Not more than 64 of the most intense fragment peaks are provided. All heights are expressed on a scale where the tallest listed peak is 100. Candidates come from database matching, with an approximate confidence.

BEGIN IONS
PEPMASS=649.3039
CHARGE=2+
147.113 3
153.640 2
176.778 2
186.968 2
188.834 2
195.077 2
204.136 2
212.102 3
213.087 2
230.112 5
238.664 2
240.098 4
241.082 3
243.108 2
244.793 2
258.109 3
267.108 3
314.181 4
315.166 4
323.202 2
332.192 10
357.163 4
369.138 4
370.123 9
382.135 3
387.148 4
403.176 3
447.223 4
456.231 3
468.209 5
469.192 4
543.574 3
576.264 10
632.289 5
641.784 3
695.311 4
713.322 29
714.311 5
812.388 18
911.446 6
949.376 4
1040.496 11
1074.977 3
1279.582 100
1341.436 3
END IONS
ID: QEEVVHEDQGK
Conf.: near certain, 99%
Lower-ranked matches: nothing close
Chemical formula: C53H84N16O22
Calculated mass: 1296.5946 Da
Precursor mass error: -1.0 ppm
Source protein: LIM domain only protein 7 (LMO7, Q8WWI1)
Position in protein: 1326-1336
Species: Homo sapiens
Precursor neutral mass: 1296.593 Da
Peptide ends: one end was not made by the enzyme
Residues the ladder does not order: Q1-E2
Annotated peaks:
147.11 → y1+
204.14 → y2+
230.11 → a2+
240.10 → b2-H2O+
241.08 → b2-NH3+
258.11 → b2+
267.11 → internal HE
314.18 → y3-H2O+
315.17 → y3-NH3+
332.19 → y3+
357.16 → y6++
369.14 → b3-H2O+
370.12 → b3-NH3+
382.14 → internal HED
387.15 → b3+
447.22 → y4+
456.23 → y8++
468.21 → b4-H2O+
469.19 → b4-NH3+
576.26 → y5+
695.31 → y6-H2O+
713.32 → y6+
812.39 → y7+
911.45 → y8+
949.38 → b8-NH3+
1040.50 → y9+

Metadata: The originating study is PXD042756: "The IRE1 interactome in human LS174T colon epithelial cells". Taxon: Homo sapiens. Sample details: strain: LS174T; material: colon epithelial cell line. The peptides result from digestion with trypsin. Measurements were performed with Q Exactive as the instrument. Processing: isotope clusters collapsed and converted to charge 1; other peaks left as measured.